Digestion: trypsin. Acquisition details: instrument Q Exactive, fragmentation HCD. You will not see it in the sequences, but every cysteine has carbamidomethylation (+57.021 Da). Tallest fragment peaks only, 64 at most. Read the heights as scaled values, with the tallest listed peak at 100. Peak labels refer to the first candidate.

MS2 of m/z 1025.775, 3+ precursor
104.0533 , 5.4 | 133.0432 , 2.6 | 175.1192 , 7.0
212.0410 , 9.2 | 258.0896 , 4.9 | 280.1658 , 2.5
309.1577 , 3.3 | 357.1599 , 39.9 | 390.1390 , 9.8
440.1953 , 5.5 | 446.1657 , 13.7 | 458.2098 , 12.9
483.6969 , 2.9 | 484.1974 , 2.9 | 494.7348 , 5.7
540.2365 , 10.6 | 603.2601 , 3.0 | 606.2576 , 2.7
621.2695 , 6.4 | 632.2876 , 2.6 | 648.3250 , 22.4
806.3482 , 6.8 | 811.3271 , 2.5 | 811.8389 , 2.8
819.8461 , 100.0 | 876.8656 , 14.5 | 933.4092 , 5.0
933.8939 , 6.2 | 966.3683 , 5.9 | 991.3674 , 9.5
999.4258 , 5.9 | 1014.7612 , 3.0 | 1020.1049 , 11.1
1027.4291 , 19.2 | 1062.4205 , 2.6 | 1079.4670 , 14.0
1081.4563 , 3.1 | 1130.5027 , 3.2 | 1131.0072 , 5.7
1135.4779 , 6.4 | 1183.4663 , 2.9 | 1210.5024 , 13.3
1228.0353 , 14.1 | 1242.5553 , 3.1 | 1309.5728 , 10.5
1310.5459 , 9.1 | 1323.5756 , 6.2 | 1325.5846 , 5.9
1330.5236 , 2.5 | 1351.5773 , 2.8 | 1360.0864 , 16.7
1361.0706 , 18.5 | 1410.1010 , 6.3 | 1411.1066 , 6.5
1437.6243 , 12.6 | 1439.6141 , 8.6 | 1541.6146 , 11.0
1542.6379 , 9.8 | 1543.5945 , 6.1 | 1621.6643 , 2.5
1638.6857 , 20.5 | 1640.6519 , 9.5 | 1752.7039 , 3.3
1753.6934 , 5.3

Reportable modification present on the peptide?
Modifications to report: none.

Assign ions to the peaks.
104.05: M immonium
133.04: a1
175.12: y1
258.09: b2
309.16: int. NPP
357.16: b3
440.20: b4-H2O
458.21: b4
603.26: b5-H2O
621.27: b5
648.33: y5
806.35: b7
811.33: y13-NH3^2
819.85: y13^2
876.87: y14^2
933.41: y15^2
966.37: b8
1020.10: precursor-NH3^3
1062.42: b9-NH3
1079.47: b9
1135.48: y18^2
1183.47: y9
1210.50: b10
1228.04: y20^2
1309.57: y21^2
1323.58: b11
1330.52: y10
1351.58: y22-NH3^2
1360.09: y22^2
1437.62: b12
1541.61: y12
1621.66: y13-NH3
1638.69: y13
1752.70: y14
1753.69: y14 M+1

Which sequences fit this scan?
CPVTYGQCLMLNPPNFCEMDGQCKR
Probability correct: 0.90
Could also be: PCVTYGQCLMLNPPNFCEMDGQCKR - 0.05
These differ by one swap of neighbours.

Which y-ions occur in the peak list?
y1, y5, y9, y10, y12, y13, y14, y15, y18, y20, y21 and y22.

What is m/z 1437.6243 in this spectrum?
At m/z 1437.6243: b12, corresponding to the first 12 residues (CPVTYGQCLMLN), charge 1+.

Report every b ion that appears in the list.
b2, b3, b4, b5, b7, b8, b9, b10, b11 and b12.